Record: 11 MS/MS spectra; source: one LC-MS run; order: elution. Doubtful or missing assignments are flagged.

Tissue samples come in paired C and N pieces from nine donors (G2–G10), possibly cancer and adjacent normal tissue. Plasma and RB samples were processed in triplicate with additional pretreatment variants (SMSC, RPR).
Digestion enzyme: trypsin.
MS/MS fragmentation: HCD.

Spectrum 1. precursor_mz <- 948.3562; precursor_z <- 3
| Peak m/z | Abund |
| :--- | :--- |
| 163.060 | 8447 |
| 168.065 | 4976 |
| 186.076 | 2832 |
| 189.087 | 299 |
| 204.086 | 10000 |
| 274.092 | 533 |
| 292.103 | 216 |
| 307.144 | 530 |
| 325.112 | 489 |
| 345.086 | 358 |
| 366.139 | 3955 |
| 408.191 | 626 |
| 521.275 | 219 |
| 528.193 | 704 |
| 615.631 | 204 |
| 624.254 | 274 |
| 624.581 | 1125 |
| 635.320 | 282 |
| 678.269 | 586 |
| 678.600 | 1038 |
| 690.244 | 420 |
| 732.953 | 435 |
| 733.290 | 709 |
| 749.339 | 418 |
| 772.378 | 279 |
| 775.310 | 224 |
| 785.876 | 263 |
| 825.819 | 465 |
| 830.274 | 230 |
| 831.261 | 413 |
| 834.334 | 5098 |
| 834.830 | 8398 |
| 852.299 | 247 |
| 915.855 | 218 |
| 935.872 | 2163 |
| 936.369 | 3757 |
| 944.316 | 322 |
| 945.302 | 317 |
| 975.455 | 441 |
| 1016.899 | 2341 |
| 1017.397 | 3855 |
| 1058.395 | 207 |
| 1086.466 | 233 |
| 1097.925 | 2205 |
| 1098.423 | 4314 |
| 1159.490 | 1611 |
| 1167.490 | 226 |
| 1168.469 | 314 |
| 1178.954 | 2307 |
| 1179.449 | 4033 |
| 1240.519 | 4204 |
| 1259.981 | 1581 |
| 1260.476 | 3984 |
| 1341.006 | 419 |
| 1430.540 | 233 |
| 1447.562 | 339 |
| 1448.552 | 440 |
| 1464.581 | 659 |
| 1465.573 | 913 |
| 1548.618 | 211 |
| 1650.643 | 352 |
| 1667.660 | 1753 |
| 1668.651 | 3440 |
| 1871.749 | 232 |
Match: DSC[Carbamidomethyl]ESNHNITC[Carbamidomethyl]K, glycosylated (about 1378 Da of glycan, composition uncertain)
P(correct): 0.90
Fragment annotation: {"204.086": "oxonium HexNAc", "834.830": "Y1++ isotope", "834.334": "Y1++", "168.065": "oxonium HexNAc-2H2O", "1098.423": "Y4++ isotope", "1179.449": "Y5++ isotope", "366.139": "oxonium HexHexNAc", "1017.397": "Y3++ isotope", "936.369": "Y2++ isotope", "1668.651": "Y1+ isotope", "186.076": "oxonium HexNAc-H2O", "1016.899": "Y3++", "1178.954": "Y5++", "1097.925": "Y4++", "935.872": "Y2++", "1667.660": "Y1+", "678.600": "Y3+++ isotope", "1465.573": "Y0+ isotope", "528.193": "oxonium Hex2HexNAc", "1464.581": "Y0+", "408.191": "y_3+", "678.269": "Y3+++", "307.144": "y_2+", "345.086": "b_3-H2O+", "944.316": "b_8+", "635.320": "y_5+", "772.378": "y_6+", "624.254": "Y2+++", "830.274": "b_7+", "521.275": "y_4+"}

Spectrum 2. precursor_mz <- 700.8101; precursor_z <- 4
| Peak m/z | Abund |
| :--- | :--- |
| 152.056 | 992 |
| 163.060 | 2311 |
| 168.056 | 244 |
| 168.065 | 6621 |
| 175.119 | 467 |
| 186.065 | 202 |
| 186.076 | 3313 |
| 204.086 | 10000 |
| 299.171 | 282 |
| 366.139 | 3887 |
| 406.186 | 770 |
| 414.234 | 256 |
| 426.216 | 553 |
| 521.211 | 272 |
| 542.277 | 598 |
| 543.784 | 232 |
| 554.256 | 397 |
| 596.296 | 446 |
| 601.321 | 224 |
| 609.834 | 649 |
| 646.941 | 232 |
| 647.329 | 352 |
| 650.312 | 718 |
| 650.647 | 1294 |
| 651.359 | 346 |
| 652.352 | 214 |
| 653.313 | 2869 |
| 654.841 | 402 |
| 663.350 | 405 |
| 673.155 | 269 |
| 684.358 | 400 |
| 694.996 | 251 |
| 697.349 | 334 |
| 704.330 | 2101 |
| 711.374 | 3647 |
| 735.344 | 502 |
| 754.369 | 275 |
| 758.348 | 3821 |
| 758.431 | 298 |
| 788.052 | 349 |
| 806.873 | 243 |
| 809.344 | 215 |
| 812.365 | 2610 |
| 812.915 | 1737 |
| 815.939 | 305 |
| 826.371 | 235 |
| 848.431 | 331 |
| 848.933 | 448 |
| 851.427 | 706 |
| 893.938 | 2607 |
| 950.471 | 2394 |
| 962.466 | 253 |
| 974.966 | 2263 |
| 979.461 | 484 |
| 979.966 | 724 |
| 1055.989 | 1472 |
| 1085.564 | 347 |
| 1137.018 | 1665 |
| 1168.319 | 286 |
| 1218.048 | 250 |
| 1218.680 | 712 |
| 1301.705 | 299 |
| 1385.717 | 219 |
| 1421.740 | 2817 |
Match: KKN[Glycan:HexNAc3Hex6]ITLDC[Carbamidomethyl]AR
P(correct): 0.90
PTMs: an N-glycan of composition HexNAc3Hex6 on N3 and carbamidomethylation on C8; Calculated mass: 2799.2101 Da
Fragment annotation: {"204.086": "oxonium HexNAc", "168.065": "oxonium HexNAc-2H2O", "366.139": "oxonium HexHexNAc", "711.374": "Y1++", "186.076": "oxonium HexNAc-H2O", "1421.740": "Y1+", "893.938": "Y3++", "974.966": "Y4++", "704.330": "Y5+++", "812.915": "Y2++", "1055.989": "Y5++", "650.647": "Y4+++ isotope", "406.186": "y_3+", "650.312": "Y4+++", "1218.680": "Y0+", "609.834": "Y0++", "542.277": "Y2+++", "735.344": "y_6+", "175.119": "y_1+", "596.296": "Y3+++", "848.431": "y_7+", "521.211": "y_4+", "962.466": "y_8+"}

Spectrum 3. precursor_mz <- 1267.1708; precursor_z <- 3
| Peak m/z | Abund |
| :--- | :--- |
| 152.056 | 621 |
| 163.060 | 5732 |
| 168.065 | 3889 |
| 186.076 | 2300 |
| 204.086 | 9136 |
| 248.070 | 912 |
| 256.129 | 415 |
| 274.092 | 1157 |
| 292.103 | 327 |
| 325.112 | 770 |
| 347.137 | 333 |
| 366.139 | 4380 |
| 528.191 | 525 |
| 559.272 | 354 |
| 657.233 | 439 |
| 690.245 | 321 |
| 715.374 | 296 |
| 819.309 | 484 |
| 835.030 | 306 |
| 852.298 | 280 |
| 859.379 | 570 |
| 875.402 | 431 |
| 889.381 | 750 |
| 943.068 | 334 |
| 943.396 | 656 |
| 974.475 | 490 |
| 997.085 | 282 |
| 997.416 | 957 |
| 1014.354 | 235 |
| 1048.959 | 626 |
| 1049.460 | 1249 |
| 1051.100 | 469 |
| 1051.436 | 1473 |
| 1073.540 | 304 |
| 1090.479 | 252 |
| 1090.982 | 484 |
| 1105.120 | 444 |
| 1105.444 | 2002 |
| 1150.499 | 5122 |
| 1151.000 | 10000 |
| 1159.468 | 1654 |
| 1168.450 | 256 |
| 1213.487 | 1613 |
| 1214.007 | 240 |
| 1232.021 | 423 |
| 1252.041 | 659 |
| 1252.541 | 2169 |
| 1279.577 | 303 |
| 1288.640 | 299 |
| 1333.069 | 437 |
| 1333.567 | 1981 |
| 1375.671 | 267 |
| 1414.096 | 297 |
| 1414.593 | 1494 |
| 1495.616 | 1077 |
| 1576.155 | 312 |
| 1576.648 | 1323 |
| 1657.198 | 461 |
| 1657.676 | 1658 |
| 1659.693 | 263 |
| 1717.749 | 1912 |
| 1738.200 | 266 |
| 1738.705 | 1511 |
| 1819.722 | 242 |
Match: SC[Carbamidomethyl]VC[Carbamidomethyl]TNSSQVVC[Carbamidomethyl]RPEEGK with an N-glycan of about 1703 Da, composition not settled
P(correct): 0.90
Fragment annotation: {"1151.000": "Y1++ isotope", "204.086": "oxonium HexNAc", "1150.499": "Y1++", "366.139": "oxonium HexHexNAc", "168.065": "oxonium HexNAc-2H2O", "186.076": "oxonium HexNAc-H2O", "1105.444": "b_10-H2O+", "1049.460": "Y0++ isotope", "997.416": "Y5+++ isotope", "248.070": "b_2+", "1252.041": "Y2++", "943.396": "Y4+++ isotope", "1048.959": "Y0++", "528.191": "oxonium Hex2HexNAc", "974.475": "y_8+", "1333.069": "Y3++", "875.402": "y_7+", "559.272": "y_5+", "943.068": "Y4+++", "347.137": "b_3+", "835.030": "Y2+++", "1073.540": "y_9+", "1288.640": "y_11+", "1414.096": "Y4++", "715.374": "y_6+", "997.085": "Y5+++", "1375.671": "y_12+"}

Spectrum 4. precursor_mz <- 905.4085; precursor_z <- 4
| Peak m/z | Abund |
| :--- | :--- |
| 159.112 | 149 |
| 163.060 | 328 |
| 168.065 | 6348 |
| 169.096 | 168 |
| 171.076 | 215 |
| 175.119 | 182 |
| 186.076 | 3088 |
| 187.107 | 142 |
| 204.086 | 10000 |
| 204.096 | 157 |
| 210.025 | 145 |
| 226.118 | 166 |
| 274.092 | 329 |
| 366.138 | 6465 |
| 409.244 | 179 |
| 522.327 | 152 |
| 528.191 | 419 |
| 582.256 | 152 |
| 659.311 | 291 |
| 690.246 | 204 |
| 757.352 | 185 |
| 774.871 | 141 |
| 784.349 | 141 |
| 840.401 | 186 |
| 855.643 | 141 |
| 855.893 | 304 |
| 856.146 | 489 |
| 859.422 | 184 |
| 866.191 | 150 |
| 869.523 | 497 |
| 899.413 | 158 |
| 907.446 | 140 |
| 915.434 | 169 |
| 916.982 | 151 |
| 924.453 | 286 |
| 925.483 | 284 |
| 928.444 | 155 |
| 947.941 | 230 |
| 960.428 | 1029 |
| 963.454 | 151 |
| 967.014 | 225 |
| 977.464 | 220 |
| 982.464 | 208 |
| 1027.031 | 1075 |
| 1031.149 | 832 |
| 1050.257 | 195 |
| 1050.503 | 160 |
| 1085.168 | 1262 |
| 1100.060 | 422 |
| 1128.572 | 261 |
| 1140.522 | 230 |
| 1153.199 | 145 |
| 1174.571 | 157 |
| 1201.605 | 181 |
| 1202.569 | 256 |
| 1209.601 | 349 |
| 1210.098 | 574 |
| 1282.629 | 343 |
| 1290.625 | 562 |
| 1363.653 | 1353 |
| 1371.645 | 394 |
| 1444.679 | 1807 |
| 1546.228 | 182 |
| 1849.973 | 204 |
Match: LSHDANETLPLHLYVK plus an N-glycan near 1769 Da; its composition is open
P(correct): 0.90
Fragment annotation: {"204.086": "oxonium HexNAc", "366.138": "oxonium HexHexNAc", "168.065": "oxonium HexNAc-2H2O", "186.076": "oxonium HexNAc-H2O", "1027.031": "Y1++", "1210.098": "Y3++ isotope", "1290.625": "Y4++", "869.523": "y_7+", "1100.060": "Y1+Fuc++", "528.191": "oxonium Hex2HexNAc", "1371.645": "Y5++", "1209.601": "Y3++", "925.483": "Y0++", "1128.572": "Y2++", "1849.973": "Y0+", "1201.605": "Y2+Fuc++", "409.244": "y_3+", "1174.571": "b_11-NH3+", "522.327": "y_4+", "963.454": "b_9-H2O+"}

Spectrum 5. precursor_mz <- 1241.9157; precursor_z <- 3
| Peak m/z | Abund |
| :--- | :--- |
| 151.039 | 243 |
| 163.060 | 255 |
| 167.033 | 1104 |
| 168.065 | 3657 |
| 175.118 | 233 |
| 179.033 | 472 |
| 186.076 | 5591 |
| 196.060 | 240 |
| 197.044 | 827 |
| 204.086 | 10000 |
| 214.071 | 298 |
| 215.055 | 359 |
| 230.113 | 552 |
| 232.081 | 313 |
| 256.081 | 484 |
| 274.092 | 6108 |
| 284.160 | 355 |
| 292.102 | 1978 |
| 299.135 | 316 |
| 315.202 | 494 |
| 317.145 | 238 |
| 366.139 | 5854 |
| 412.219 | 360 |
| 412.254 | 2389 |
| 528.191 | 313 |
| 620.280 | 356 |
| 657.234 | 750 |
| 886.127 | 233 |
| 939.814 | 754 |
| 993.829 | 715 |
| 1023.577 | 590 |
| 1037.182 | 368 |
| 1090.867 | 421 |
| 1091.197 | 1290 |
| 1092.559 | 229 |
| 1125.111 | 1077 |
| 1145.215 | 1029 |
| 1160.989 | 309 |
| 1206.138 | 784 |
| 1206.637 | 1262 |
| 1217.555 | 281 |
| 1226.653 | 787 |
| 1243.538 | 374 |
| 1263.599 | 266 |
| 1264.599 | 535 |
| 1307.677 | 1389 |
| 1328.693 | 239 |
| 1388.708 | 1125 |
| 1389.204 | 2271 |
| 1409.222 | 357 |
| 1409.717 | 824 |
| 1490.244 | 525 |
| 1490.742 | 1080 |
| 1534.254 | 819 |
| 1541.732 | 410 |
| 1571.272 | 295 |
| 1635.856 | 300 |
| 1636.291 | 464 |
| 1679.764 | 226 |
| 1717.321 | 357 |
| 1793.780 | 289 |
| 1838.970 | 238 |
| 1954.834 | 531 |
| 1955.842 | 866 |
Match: unidentified

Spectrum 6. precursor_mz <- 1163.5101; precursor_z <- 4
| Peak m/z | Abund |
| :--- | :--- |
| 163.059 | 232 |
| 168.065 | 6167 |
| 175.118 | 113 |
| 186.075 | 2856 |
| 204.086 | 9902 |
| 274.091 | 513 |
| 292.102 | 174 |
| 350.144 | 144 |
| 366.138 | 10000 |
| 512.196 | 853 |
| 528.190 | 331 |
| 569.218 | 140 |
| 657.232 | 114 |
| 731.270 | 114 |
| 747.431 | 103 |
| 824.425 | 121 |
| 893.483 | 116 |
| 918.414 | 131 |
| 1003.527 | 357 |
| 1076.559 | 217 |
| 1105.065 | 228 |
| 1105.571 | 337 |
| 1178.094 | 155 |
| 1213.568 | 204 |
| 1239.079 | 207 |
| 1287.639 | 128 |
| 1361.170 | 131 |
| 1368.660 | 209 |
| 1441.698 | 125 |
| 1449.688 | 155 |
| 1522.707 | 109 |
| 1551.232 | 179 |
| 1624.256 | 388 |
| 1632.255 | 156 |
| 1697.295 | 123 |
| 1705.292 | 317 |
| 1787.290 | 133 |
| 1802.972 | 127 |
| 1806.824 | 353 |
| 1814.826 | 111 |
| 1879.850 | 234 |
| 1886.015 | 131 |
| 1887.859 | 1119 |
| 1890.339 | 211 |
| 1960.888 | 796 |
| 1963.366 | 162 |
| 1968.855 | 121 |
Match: no confident match

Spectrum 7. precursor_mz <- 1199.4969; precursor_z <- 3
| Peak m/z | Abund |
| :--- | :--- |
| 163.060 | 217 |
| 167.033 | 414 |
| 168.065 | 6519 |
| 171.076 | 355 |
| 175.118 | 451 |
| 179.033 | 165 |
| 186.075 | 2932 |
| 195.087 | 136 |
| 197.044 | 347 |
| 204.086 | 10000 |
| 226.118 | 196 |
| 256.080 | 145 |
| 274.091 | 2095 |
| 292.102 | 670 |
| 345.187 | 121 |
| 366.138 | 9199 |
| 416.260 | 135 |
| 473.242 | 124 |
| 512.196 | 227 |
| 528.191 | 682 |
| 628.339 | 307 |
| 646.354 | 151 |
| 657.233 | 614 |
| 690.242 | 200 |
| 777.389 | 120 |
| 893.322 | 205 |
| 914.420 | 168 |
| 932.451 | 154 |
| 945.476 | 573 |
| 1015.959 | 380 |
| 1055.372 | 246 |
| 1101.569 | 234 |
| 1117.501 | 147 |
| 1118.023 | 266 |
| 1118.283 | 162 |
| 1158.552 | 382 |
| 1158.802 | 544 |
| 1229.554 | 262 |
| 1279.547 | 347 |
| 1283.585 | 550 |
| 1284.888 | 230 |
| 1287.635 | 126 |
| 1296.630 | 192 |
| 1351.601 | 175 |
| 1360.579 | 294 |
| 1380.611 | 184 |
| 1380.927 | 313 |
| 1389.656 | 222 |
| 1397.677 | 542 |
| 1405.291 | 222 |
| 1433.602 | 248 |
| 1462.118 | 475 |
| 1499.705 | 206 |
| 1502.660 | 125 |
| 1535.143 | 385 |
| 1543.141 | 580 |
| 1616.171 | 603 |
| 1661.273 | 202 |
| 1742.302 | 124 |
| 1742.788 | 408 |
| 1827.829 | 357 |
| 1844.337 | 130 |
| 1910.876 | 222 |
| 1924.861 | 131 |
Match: GTFTDC[Carbamidomethyl]ALANMTEQIR, glycosylated (about 1769 Da of glycan, composition uncertain)
P(correct): 0.90
Fragment annotation: {"204.086": "oxonium HexNAc", "366.138": "oxonium HexHexNAc", "168.065": "oxonium HexNAc-2H2O", "186.075": "oxonium HexNAc-H2O", "528.191": "oxonium Hex2HexNAc", "175.118": "y_1+", "1015.959": "Y1++", "1827.829": "Y0+", "1279.547": "Y4++", "628.339": "y_5-H2O+", "1360.579": "Y5++", "512.196": "oxonium HexHexNAcFuc", "914.420": "Y0++", "646.354": "y_5+", "1117.501": "Y2++", "416.260": "y_3+", "777.389": "y_6+"}

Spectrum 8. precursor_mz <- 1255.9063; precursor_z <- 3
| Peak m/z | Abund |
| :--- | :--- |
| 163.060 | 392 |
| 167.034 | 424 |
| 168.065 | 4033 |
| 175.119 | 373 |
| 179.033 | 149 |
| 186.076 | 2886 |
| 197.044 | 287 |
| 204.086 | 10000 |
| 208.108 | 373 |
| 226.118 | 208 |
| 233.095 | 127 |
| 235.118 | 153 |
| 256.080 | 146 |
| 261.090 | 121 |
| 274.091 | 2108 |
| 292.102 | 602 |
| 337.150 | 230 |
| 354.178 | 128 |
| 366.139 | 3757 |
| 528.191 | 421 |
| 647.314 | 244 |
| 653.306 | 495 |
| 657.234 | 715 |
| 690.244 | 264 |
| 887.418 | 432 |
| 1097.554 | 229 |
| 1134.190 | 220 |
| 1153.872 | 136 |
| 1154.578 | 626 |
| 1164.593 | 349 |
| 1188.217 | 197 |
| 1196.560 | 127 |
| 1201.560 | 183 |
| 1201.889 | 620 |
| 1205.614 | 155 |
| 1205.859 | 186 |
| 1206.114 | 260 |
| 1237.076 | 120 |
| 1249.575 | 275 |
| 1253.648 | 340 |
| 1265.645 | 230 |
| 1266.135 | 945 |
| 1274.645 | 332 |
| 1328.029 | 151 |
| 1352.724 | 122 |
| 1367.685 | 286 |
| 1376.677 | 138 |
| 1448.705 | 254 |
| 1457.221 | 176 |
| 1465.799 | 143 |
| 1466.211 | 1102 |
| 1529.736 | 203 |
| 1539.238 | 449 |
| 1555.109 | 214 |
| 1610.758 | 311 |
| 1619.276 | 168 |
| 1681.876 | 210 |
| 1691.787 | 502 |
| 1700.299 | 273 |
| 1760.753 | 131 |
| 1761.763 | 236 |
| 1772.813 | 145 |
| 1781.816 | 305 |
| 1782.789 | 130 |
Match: QPQPNVSELVVGPLPHPSYMR, glycosylated (about 1419 Da of glycan, composition uncertain), taking the precursor as the M+1 isotope peak
P(correct): 0.90
Fragment annotation: {"204.086": "oxonium HexNAc", "168.065": "oxonium HexNAc-2H2O", "366.139": "oxonium HexHexNAc", "186.076": "oxonium HexNAc-H2O", "1154.578": "y_10+", "653.306": "y_5+", "887.418": "y_7+", "528.191": "oxonium Hex2HexNAc", "175.119": "y_1+", "208.108": "b_2-H2O+", "1253.648": "y_11+", "1274.645": "Y1++", "647.314": "b_6-NH3+", "337.150": "b_3-NH3+", "1097.554": "y_9+", "1681.876": "y_15+", "226.118": "b_2+", "1457.221": "Y3++", "1619.276": "Y5++", "235.118": "y_3++", "1465.799": "y_13+", "354.178": "b_3+", "1352.724": "y_12+"}

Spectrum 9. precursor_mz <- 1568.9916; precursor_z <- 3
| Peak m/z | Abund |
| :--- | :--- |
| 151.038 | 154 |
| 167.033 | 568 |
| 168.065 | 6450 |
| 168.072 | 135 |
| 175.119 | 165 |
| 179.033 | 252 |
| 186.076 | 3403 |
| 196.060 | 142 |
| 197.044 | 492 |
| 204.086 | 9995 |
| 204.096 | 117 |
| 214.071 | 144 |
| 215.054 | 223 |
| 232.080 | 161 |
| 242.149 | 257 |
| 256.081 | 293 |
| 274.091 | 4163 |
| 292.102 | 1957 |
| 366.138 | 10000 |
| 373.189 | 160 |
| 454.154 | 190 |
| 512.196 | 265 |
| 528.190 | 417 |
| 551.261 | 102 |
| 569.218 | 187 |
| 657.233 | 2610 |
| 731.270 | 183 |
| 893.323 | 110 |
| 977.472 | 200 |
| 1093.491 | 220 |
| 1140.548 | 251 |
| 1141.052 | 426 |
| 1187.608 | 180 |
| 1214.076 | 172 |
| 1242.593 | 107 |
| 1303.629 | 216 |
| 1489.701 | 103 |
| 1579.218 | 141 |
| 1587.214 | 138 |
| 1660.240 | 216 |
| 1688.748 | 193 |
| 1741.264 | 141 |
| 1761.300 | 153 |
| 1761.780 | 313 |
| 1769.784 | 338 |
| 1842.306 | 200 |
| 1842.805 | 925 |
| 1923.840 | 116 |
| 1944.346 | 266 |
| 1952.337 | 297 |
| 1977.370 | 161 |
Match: no confident match

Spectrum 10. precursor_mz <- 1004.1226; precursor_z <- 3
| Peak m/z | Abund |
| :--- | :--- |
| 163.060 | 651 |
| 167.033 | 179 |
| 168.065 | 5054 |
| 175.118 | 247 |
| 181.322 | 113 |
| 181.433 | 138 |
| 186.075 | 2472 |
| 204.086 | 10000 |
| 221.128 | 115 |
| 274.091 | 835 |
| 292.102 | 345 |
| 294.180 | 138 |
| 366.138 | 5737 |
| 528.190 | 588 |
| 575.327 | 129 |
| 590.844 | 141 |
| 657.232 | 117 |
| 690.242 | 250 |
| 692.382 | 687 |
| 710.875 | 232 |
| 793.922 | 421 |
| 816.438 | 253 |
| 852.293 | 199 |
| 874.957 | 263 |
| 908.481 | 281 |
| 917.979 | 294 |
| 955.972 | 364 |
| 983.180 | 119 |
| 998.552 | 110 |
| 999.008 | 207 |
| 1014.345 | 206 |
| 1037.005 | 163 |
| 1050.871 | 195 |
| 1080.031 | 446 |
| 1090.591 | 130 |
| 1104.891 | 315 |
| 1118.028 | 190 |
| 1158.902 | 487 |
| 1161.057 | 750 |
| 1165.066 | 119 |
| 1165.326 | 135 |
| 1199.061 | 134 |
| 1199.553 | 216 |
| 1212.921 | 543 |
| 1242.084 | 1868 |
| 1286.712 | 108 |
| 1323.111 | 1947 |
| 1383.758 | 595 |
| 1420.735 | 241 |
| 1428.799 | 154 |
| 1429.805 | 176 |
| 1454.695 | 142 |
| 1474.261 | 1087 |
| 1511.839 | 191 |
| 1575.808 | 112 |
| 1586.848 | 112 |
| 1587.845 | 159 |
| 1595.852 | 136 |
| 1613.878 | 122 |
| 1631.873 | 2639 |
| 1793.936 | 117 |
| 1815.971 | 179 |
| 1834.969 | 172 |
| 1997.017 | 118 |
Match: FTPPVVNVTWLR carrying about 1582 Da of N-glycan of unsettled composition
P(correct): 0.90
Fragment annotation: {"204.086": "oxonium HexNAc", "366.138": "oxonium HexHexNAc", "168.065": "oxonium HexNAc-2H2O", "1631.873": "Y1+", "186.075": "oxonium HexNAc-H2O", "1161.057": "Y5++", "528.190": "oxonium Hex2HexNAc", "1080.031": "Y4++", "917.979": "Y2++", "816.438": "Y1++", "175.118": "y_1+", "999.008": "Y3++", "1429.805": "Y0+ isotope", "1834.969": "Y2+", "1428.799": "Y0+", "590.844": "y_10++", "294.180": "int. PPV", "575.327": "y_4+", "1997.017": "Y3+", "221.128": "a_2+"}

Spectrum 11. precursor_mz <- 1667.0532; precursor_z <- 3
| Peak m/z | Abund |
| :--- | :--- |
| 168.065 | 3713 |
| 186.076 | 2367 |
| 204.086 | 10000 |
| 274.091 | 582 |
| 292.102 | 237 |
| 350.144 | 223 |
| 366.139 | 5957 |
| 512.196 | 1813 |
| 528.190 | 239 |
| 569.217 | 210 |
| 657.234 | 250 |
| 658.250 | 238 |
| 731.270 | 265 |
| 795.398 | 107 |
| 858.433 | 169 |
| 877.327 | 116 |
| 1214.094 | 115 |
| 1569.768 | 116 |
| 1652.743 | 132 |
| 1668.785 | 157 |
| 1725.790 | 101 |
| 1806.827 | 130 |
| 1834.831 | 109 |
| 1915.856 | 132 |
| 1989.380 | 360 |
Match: not identified